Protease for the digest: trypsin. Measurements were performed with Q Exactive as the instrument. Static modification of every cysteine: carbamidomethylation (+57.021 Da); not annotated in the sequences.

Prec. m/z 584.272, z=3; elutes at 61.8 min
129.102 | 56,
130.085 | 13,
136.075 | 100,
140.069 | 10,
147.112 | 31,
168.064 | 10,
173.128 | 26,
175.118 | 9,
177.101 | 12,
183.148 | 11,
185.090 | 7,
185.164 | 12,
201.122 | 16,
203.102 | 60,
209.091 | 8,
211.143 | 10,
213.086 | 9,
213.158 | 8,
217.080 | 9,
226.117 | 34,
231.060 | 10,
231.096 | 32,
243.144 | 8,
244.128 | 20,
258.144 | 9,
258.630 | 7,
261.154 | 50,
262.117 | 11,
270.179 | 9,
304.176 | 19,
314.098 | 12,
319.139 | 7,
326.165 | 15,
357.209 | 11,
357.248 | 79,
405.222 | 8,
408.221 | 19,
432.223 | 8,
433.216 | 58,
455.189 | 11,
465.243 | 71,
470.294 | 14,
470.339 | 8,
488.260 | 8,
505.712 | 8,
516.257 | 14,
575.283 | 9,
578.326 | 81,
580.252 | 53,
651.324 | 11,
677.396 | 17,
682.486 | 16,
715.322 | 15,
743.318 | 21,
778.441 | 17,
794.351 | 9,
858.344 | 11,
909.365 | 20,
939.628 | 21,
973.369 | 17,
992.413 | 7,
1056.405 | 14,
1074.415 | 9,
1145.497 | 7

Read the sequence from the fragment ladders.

Neutral mass 1749.794 Da (precursor m/z 584.272, 3+).

y series read C-terminus first; origin at water plus a proton (19.018):
y1 147.112: +128.094 = K
y2 261.154: +114.042 = N
y3 408.221: +147.067 = F
y4 465.243: +57.022 = G
y5 578.326: +113.083 = L/I
y6 677.396: +99.070 = V
y7 778.441: +101.045 = T
Between the last y ion and the whole peptide (MH+): 972.36 = a gap of unknown composition

b series from the N-terminal end, starting value H+ (1.007):
b2 304.176: +303.169 = possibly F + R
b3 433.216: +129.040 = E
b4 580.252: +147.036 = M(+15.99)
b5 743.318: +163.066 = Y
b6 858.344: +115.026 = maybe D
b7 973.369: +115.025 = D
b8 1074.415: +101.046 = T

Together the steps give [303.169]EM(+15.99)Y[115.026]DTVLGFNK, with each open stretch written as its mass. I and L are not distinguished.

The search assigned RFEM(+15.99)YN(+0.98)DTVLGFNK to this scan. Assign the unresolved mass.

Gap 303.169 -> RF (303.170)
Gap 115.026 -> N(+0.98) (115.027)
Total: 1749.803 Da calculated, 1749.794 Da from the precursor.

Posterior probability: 99%
Peak annotations: 129.10 -> y1-18, 130.09 -> y1-17, 136.08 -> imm Y, 147.11 -> y1, 173.13 -> internal TV-28, 185.16 -> internal VL-28, 201.12 -> internal TV, 213.16 -> internal VL, 217.08 -> internal DT, 231.06 -> internal N(+0.98)D, 243.14 -> y2-18, 244.13 -> y2-17, 261.15 -> y2, 262.12 -> internal FN, 270.18 -> internal VLG, 304.18 -> b2, 319.14 -> internal GFN, 405.22 -> a3, 408.22 -> y3, 432.22 -> internal LGFN, 433.22 -> b3, 465.24 -> y4, 516.26 -> b4-64, 578.33 -> y5, 580.25 -> b4, 677.40 -> y6, 715.32 -> y12-18^2, 743.32 -> b5, 778.44 -> y7, 858.34 -> b6, 909.37 -> b7-64, 973.37 -> b7, 1056.41 -> b8-18, 1074.42 -> b8